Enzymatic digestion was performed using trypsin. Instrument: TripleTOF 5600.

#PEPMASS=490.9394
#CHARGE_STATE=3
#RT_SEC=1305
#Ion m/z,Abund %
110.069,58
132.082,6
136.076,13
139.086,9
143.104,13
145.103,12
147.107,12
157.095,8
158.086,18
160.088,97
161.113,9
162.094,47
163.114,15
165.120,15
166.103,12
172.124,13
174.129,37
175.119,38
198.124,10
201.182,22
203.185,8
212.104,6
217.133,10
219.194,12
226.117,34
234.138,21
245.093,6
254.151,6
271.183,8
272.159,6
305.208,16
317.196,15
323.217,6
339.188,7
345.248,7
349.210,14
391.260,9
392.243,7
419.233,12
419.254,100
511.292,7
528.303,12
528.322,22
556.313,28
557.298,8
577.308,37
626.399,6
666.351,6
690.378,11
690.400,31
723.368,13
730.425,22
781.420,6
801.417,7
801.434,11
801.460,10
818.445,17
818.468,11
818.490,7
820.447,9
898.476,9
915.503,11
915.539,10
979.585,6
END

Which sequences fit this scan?
[+304.2054]-NHPQLSAMIR
How sure: 99%

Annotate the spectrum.
ion	m/z
y1	175.119
y5	577.308
y6	690.400
y7	818.445
y8	915.503
b1	419.254
b2	556.313
b4	781.420
y7-NH3	801.434
y8-NH3	898.476
a1	391.260
a2	528.322
internal-LSA-H2O	254.151
internal-LSA	272.159
imm. H	110.069
whole tag	305.208

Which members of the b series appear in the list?
b1, b2 and b4.

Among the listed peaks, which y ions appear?
y1, y5, y6, y7 and y8.